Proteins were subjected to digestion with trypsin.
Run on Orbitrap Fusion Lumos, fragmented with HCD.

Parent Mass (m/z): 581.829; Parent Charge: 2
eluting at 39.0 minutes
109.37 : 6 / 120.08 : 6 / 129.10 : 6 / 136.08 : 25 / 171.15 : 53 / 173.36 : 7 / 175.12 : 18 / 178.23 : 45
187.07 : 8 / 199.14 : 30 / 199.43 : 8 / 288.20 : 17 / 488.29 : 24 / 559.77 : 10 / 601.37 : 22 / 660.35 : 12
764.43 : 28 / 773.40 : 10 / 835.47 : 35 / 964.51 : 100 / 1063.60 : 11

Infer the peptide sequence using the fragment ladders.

The precursor ion (m/z 581.829, charge 2+) has a neutral mass of 1161.643 Da.

The y-ion series, read from the C-terminus, with a start of 19.018 (water plus a proton):
y1 175.12: +156.10 = R
y2 288.20: +113.08 = L/I
y4 488.29: +200.09 = tentatively A + E, order unknown
y5 601.37: +113.08 = L/I
y6 764.43: +163.06 = Y
y7 835.47: +71.04 = A
y8 964.51: +129.04 = E
Difference between MH+ and the last y ion: 198.14 = possibly V + V

That gives <gap 198.14>EAYL<gap 200.09>LR; these steps do not settle the rest. L is written for L/I.

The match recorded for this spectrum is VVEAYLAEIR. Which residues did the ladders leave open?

VV weighs 198.137, for the gap of 198.14.
AE weighs 200.080, for the gap of 200.09.
Peptide mass: 1161.639 Da (calculated).

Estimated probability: 0.99
Matched peaks: 175.12 -> y1, 288.20 -> y2, 488.29 -> y4, 601.37 -> y5, 764.43 -> y6, 835.47 -> y7, 964.51 -> y8, 199.14 -> b2, 171.15 -> a2, 136.08 -> imm. Y